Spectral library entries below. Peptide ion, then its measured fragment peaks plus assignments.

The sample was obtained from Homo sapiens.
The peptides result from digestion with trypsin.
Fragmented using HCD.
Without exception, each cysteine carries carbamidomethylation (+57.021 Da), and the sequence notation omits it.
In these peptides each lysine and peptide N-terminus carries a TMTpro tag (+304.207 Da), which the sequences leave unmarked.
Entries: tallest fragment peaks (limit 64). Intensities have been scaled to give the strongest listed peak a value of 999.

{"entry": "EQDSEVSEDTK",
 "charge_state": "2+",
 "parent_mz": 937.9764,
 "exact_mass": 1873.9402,
 "mz": [118.4050, 138.0546, 163.8143, 166.2589, 189.3498, 227.7520, 230.1704, 305.2152, 420.2426, 434.2580, 440.5082, 451.3229, 552.3651, 562.3140, 667.3917, 677.3453, 700.8058, 728.0003, 764.3746, 796.4344, 865.4276, 883.4707, 893.4174, 928.9694, 956.0331, 982.5363, 985.4770, 992.4863, 1079.5144, 1198.6053, 1208.5697, 1323.5841, 1455.6594, 1570.1749, 1713.8074, 1714.8011, 1716.8020, 1718.8169, 1719.8066, 1720.8307],
 "intensity": [176, 282, 180, 198, 172, 999, 417, 263, 307, 635, 172, 381, 896, 234, 380, 985, 203, 248, 295, 288, 249, 846, 778, 218, 205, 312, 271, 525, 279, 270, 226, 773, 321, 231, 487, 673, 303, 393, 543, 388],
 "label": ["", "", "", "", "", "", "", "intact tag", "", "b1", "", "y1", "y2", "b2", "y3", "b3", "", "", "b4", "y4", "a5", "y5", "b5", "parent-H2O++", "", "y6", "", "b6", "b7", "y8", "b8", "b9", "", "", "", "", "", "", "", ""]}
Match confidence: 0.99

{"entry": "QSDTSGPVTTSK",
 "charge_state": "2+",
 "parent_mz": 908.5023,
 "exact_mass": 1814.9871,
 "mz": [169.1329, 226.1182, 227.7463, 230.1716, 232.1789, 248.1952, 305.2159, 388.2893, 405.2793, 433.2749, 451.3218, 520.3062, 538.3541, 635.3331, 639.4005, 657.3312, 708.3879, 736.3802, 740.4484, 795.4153, 805.3992, 823.4132, 827.4336, 837.4654, 852.4337, 862.4259, 880.4334, 886.4866, 899.4945, 936.5689, 977.4866, 993.5914, 1048.5609, 1076.5557, 1080.6239, 1133.5908, 1159.5970, 1163.6597, 1177.6021, 1181.6708, 1216.6038, 1227.5996, 1228.6030, 1260.6357, 1278.6555, 1296.6903, 1347.6703, 1365.6970, 1383.7251, 1430.6935, 1431.7007, 1511.7753, 1586.8330, 1615.8257, 1624.8495, 1640.8525, 1641.8473, 1642.8580, 1653.8647, 1654.8689, 1656.8574, 1658.8689, 1659.8712, 1660.8760],
 "intensity": [64, 47, 51, 634, 79, 60, 312, 114, 174, 697, 483, 162, 564, 961, 485, 95, 96, 349, 751, 106, 98, 474, 56, 70, 51, 106, 627, 61, 184, 404, 124, 512, 322, 494, 273, 74, 100, 55, 232, 383, 53, 48, 48, 87, 97, 83, 69, 108, 255, 48, 50, 70, 150, 49, 54, 94, 137, 181, 110, 151, 228, 670, 747, 999],
 "label": ["", "", "", "", "", "", "intact tag", "", "a1", "b1", "y1", "b2", "y2", "b3", "y3", "", "a4", "b4", "y4", "a5", "b5-H2O", "b5", "", "", "a6", "b6-H2O", "b6", "", "parent-H2O++", "y6", "b7", "y7", "a8", "b8", "y8", "", "b9-H2O", "y9-H2O", "b9", "y9", "", "", "", "b10-H2O", "b10", "y10", "b11-H2O", "", "y11", "", "", "", "", "", "", "", "", "", "", "", "", "", "", ""]}
Match confidence: 0.99

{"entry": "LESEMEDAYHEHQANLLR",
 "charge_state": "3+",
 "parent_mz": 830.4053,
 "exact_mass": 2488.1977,
 "mz": [110.0711, 136.0753, 158.0919, 175.1186, 230.1712, 239.1137, 249.0979, 261.0895, 266.1243, 267.1083, 288.2025, 301.1289, 305.2145, 376.1167, 386.1568, 401.2868, 418.2990, 515.3470, 547.3413, 559.2950, 559.7963, 586.3653, 628.4344, 634.3719, 641.3278, 676.3466, 676.8467, 697.3986, 714.4234, 735.4224, 755.8462, 763.4149, 806.4602, 820.3678, 834.4572, 851.4816, 888.8962, 894.4553, 962.5113, 963.5120, 980.5239, 1023.4974, 1032.5529, 1033.5557, 1045.4630, 1117.5828, 1118.5856, 1138.5236, 1165.5367, 1167.0400, 1168.0458, 1209.5601, 1280.6467, 1281.6486, 1344.6317, 1351.6843, 1352.6869, 1372.6241, 1373.6281, 1466.7086, 1467.7131, 1595.7499, 1596.7532, 1727.7922],
 "intensity": [999, 356, 44, 363, 68, 52, 69, 56, 64, 144, 58, 56, 73, 72, 43, 47, 130, 71, 160, 117, 145, 223, 101, 105, 48, 50, 84, 47, 323, 50, 66, 475, 92, 79, 57, 706, 45, 160, 44, 65, 502, 78, 88, 96, 51, 311, 351, 283, 75, 46, 67, 224, 93, 147, 47, 105, 143, 118, 156, 59, 109, 44, 74, 62],
 "label": ["imm(H)", "imm(Y)", "y1-NH3", "y1", "", "internal-HE-CO", "internal-HE-H2O", "internal-EM", "internal-HQ", "internal-HE", "y2", "internal-YH", "intact tag", "internal-MED", "", "y3", "b1", "", "b2", "y9++", "y9++ M+1", "y5", "", "b3", "", "y11++", "", "y6-NH3", "y6", "a4", "", "b4", "", "", "y7-NH3", "y7", "", "b5", "y8-H2O", "", "y8", "b6", "", "", "", "y9", "y9 M+1", "b7", "", "", "", "b8", "y10", "", "a9", "y11", "y11 M+1", "b9", "b9 M+1", "y12", "", "y13", "y13 M+1", ""]}
Match confidence: 0.99

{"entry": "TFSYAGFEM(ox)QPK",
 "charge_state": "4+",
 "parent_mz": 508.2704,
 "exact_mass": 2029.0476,
 "mz": [110.0713, 119.0491, 120.0807, 136.0754, 165.0690, 167.0815, 177.1021, 187.1077, 195.0761, 196.0601, 205.0968, 207.1125, 212.1030, 213.0869, 223.1076, 230.1711, 233.1796, 235.1073, 251.1020, 259.0746, 274.6905, 276.1008, 276.1329, 277.0856, 277.1190, 292.1288, 294.1112, 305.2156, 311.6804, 329.7145, 334.1394, 362.2381, 362.7205, 378.2676, 387.1329, 388.2520, 388.2893, 394.7189, 406.2628, 427.2412, 451.3208, 481.1743, 525.3359, 535.3210, 547.3707, 548.3734, 552.2107, 553.3309, 612.3679, 618.3342, 619.3364, 622.3527, 640.3627, 658.4224, 659.4054, 717.4034, 718.4049, 775.4314, 785.4136, 803.4252, 830.4833, 831.4893, 874.4622, 931.4840],
 "intensity": [27, 49, 535, 999, 70, 34, 108, 23, 50, 19, 69, 31, 26, 42, 65, 66, 29, 23, 19, 92, 104, 64, 23, 64, 30, 19, 21, 89, 26, 21, 43, 22, 25, 21, 25, 36, 54, 39, 219, 30, 225, 27, 47, 32, 22, 637, 19, 196, 74, 34, 85, 255, 383, 22, 118, 58, 135, 53, 26, 95, 25, 59, 26, 56],
 "label": ["", "", "imm(F)", "imm(Y)", "", "", "internal-GF-CO", "", "", "", "internal-GF", "internal-FS-CO", "", "", "internal-SY-CO", "", "", "internal-FS", "internal-SY", "internal-EM(ox)-H2O", "y2++", "internal-M(ox)Q", "internal-AGF", "internal-EM(ox)", "internal-FE", "internal-YAG", "", "intact tag", "", "", "internal-GFE", "", "", "a1", "", "", "", "", "b1", "", "y1", "internal-GFEM(ox)", "a2", "b2-H2O", "", "y2", "internal-FEM(ox)Q", "b2", "a3", "", "", "b3-H2O", "b3", "y3-H2O", "y3-NH3", "", "", "a4", "b4-H2O", "b4", "", "", "b5", "b6"]}
Match confidence: 0.99

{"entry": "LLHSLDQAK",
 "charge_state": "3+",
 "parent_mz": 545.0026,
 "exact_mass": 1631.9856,
 "mz": [110.0711, 120.0806, 136.0753, 166.0607, 173.1279, 175.1186, 201.1226, 225.0974, 230.1717, 233.1811, 251.1498, 304.1608, 305.2149, 320.7273, 323.2269, 334.7249, 352.1620, 355.2379, 364.2434, 369.2356, 376.2524, 378.2411, 388.2885, 390.3046, 404.2821, 411.7805, 418.2995, 420.2423, 425.7762, 450.3188, 451.3209, 453.2075, 467.2270, 483.2892, 491.2899, 492.2957, 503.3897, 522.3575, 531.3829, 552.3674, 566.2532, 599.2996, 606.3435, 619.3527, 633.3887, 640.4482, 650.4164, 651.4348, 668.4412, 670.3358, 675.3689, 693.3742, 703.3127, 734.4003, 736.4221, 764.4130, 765.4421, 796.3846, 816.3976, 817.4055, 877.4952, 878.5344, 965.5572, 983.5885],
 "intensity": [999, 125, 72, 33, 59, 70, 33, 32, 61, 27, 52, 110, 92, 30, 42, 217, 26, 32, 63, 178, 21, 173, 37, 48, 38, 27, 216, 30, 27, 22, 314, 23, 24, 40, 22, 114, 34, 153, 535, 53, 52, 30, 51, 22, 74, 31, 71, 38, 42, 57, 22, 55, 62, 24, 23, 69, 109, 27, 25, 54, 35, 38, 40, 24],
 "label": ["imm(H)", "", "", "", "internal-SL-CO", "", "internal-SL", "internal-HS", "", "", "internal-LH", "", "intact tag", "", "", "b3++", "", "", "", "b4-H2O++", "", "b4++", "", "a1", "", "", "b1", "", "b5-H2O++", "", "y1", "internal-HSLD", "", "y6++", "", "b6++", "a2", "y2", "b2", "", "", "", "", "", "y3-NH3", "a3", "y3", "", "b3", "", "", "", "", "", "", "", "y4", "", "", "", "", "y5", "y6", "b6"]}
Match confidence: 0.99